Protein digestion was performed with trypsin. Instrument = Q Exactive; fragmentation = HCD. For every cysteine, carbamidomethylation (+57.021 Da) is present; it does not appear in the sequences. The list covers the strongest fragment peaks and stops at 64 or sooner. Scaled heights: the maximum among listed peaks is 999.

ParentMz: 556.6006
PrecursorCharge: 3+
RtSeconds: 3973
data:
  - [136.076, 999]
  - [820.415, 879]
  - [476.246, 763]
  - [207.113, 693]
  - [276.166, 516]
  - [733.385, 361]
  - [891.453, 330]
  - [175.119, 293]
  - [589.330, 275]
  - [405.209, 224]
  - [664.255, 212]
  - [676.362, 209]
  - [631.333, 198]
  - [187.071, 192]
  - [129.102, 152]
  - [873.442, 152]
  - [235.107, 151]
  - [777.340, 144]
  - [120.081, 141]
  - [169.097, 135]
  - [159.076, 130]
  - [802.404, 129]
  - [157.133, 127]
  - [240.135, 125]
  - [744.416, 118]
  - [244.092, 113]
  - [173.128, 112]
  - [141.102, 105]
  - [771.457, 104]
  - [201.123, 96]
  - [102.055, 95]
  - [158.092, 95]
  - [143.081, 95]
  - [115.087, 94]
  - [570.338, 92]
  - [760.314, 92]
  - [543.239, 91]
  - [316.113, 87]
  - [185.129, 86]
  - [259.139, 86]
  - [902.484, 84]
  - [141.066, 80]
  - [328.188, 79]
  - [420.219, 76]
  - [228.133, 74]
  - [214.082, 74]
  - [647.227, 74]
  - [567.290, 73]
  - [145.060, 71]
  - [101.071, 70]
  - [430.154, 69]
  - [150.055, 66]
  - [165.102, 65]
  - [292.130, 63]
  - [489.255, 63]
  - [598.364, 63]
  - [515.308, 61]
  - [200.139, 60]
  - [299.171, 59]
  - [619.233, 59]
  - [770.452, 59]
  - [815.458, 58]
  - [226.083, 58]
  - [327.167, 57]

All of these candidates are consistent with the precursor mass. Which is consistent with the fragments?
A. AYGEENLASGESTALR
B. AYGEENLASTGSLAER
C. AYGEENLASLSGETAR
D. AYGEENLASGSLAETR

(D)
Count of matched b and y ions: 9 for A, 8 for B, 9 for C and 13 for D.

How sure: secure, 99%
Ion assignments: y1 +R = 175.119; y2 +T = 276.166; y3 +E = 405.209; y4 +A = 476.246; y5 +L = 589.330; y6 +S = 676.362; y7 +G = 733.385; y8 +S = 820.415; y9 +A = 891.453; b2 +AY = 235.107; b3 +G = 292.130; b6 +EEN = 664.255; b7 +L = 777.340; y1-17 = 158.092; y2-17 = 259.139; y8-18 = 802.404; y9-18 = 873.442; b6-17 = 647.227; b7-17 = 760.314; a2 = 207.113; internal-AS-18 = 141.066; internal-SG = 145.060; internal-LA-28 = 157.133; internal-AS = 159.076; internal-SL-28 = 173.128; internal-LA = 185.129; internal-GE = 187.071; internal-NL-28 = 200.139; internal-SL = 201.123; internal-EN-18 = 226.083; internal-NL = 228.133; internal-EN = 244.092; internal-NLA = 299.171; internal-GEE = 316.113; internal-GEEN = 430.154; immonium E = 102.055; immonium Y = 136.076